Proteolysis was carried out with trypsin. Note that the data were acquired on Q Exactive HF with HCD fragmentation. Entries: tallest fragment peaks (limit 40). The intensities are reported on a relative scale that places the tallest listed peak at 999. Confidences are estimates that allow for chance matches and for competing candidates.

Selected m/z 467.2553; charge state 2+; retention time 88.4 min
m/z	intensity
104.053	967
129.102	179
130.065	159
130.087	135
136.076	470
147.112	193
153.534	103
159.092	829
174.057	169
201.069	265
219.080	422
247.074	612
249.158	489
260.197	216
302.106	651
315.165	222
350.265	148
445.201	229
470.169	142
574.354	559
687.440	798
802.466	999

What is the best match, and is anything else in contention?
{"MDISNLLK": "very strong"}

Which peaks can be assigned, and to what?
- immonium M, 104.053
- y1-H2O, 129.102
- y1-NH3, 130.087
- y1, 147.112
- a2, 219.080
- b2, 247.074
- y2, 260.197
- internal ISN, 315.165
- y5, 574.354
- y6, 687.440
- y7, 802.466

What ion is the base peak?
The annotation at m/z 802.466 is y7, which stands for the last 7 residues (DISNLLK), charge 1+.

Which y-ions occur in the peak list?
y1, y2, y5, y6 and y7.